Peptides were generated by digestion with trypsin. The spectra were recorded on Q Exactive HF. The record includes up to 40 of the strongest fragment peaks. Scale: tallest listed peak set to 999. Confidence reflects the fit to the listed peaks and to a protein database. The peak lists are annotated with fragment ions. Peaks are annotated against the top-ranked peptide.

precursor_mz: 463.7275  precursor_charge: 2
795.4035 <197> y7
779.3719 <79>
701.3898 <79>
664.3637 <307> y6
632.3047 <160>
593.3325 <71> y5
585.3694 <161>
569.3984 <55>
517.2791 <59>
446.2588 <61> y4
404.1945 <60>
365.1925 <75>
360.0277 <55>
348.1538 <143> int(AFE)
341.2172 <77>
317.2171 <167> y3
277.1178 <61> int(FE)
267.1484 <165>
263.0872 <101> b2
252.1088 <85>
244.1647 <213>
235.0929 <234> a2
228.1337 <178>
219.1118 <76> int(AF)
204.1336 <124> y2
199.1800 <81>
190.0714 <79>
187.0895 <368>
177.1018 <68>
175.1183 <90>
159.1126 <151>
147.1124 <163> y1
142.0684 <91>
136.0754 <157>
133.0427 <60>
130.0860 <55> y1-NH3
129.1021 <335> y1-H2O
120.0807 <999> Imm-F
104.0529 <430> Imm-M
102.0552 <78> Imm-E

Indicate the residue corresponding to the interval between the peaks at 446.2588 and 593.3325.
Spacing 147.0737 -> phenylalanine (F), residue mass 147.0684.

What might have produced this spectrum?
#1 MMAFELGK (0.99)

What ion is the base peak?
m/z 120.0807 represents Imm-F, namely the immonium ion of phenylalanine.

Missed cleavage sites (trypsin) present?
No missed sites.

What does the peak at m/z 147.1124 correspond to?
m/z 147.1124 is due to y1, that is, the last residue (K), charge 1+.